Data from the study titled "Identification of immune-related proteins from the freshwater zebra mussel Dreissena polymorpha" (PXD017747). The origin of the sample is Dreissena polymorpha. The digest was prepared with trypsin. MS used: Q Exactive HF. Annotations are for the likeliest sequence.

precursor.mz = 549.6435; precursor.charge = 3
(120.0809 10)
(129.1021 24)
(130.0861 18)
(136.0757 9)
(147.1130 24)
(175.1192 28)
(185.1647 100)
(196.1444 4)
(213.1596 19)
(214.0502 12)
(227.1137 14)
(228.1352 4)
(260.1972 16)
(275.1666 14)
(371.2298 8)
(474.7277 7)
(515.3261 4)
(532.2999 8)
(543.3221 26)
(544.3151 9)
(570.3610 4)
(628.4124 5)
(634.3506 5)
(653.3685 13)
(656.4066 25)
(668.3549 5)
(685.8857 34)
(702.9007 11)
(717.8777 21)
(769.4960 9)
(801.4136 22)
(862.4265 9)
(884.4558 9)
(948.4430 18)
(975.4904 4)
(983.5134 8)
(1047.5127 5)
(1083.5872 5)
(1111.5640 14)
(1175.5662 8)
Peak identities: 147.11 y1 +K, 260.20 y2 +I, 634.35 y5 +M(ox)VQ, 668.35 y11²⁺, 717.88 y12²⁺ +V, 213.16 b2 +VI, 656.41 b6, 129.10 y1-H2O, 130.09 y1-NH3, 371.23 y3-NH3, 570.36 y5-CH4SO, 685.89 y12-CH4SO²⁺, 185.16 a2, 628.41 a6, 228.14 int VQ
Call: VIVTRSEIDM(ox)VQIK
Match confidence: fairly confident
PTMs: oxidation on M10
Matched intensity: 53%